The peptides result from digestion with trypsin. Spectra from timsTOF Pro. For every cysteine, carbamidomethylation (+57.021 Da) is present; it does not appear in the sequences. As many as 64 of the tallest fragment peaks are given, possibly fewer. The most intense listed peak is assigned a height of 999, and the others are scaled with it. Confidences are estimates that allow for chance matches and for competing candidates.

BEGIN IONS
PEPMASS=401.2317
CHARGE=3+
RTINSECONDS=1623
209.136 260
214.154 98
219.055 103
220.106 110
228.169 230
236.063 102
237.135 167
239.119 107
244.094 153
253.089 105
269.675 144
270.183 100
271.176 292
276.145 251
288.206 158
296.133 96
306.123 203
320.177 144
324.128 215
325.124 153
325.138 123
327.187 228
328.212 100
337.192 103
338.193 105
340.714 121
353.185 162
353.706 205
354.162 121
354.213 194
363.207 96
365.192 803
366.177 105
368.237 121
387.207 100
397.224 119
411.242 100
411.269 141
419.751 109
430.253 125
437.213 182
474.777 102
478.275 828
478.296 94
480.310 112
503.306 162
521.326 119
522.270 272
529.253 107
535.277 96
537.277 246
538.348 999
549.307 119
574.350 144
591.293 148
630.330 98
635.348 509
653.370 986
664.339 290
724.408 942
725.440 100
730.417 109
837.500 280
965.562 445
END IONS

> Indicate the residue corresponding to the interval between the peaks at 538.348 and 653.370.
The step is 115.022; aspartate (D) has residue mass 115.027 and matches it.

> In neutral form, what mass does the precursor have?
The value is 1200.673 Da, the product of (m/z − 1.00728) and 3.

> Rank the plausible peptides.
1) HVGALADHILR 0.99

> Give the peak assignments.
209.136 [a2+] | 237.135 [b2+] | 269.675 [y4++] | 271.176 [y2-NH3+] | 276.145 [b3-H2O+] | 288.206 [y2+] | 324.128 [internal ADH] | 327.187 [y5++] | 353.706 [y6-H2O++] | 365.192 [b4+] | 366.177 [internal DHI] | 437.213 [internal LADH] | 478.275 [b5+] | 521.326 [y4-NH3+] | 538.348 [y4+] | 549.307 [b6+] | 653.370 [y5+] | 664.339 [b7+] | 724.408 [y6+] | 837.500 [y7+] | 965.562 [y9+]

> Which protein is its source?
Ribosomal silencing factor RsfS (rsfS, A0A0H3CCI2), residues 75 to 85.

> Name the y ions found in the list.
y2, y4, y5, y6, y7 and y9.

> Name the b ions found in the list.
b2, b4, b5, b6 and b7.

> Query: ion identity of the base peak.
m/z 538.348 is assigned as y4+, that is, the last 4 residues (HILR), charge 1+.